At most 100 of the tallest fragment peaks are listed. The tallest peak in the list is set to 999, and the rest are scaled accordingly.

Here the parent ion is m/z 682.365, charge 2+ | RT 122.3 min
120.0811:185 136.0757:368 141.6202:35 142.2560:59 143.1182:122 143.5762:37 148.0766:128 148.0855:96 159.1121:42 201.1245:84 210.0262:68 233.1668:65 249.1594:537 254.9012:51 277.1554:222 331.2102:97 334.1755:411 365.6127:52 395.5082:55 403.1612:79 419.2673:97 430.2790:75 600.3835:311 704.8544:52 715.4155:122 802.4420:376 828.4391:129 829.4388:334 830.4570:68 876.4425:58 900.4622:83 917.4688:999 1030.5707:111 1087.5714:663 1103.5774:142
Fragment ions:
y3+ +VGR	331.2102
y4+ +V	430.2790
y6+ +GL	600.3835
y7+ +D	715.4155
y8+ +S	802.4420
y9+ +N[Deamidated]	917.4688
y11+ +GI	1087.5714
b2+ +YL	277.1554
b3+ +G	334.1755
a2+	249.1594
imm Y	136.0757
Top hit: YLGIN[Deamidated]SDGLVVGR
Confidence in the match: 99%
Alternatives: none
Modifications: deamidation on N5; Monoisotopic mass: 1362.7143 Da; Share of listed intensity explained: 65%; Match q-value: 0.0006; Protein match: Protein FRG1 (FRG1, Q14331); Residues: 116-128; Taxon: Homo sapiens; Neutral mass: 1362.715 Da; Order not fixed by the main ion series: Y1-L2, G8-L9, V11-R13

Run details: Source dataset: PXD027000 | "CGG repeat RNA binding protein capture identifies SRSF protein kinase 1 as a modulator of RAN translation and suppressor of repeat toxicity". The sample under study is from Homo sapiens. Experimental condition: strain: HEK293T; material: cells; extract: FLAG pull-down of PP7-tagged RNA. The protease here was trypsin. Mass spectrometer: Orbitrap Fusion. Fragmentation method: HCD.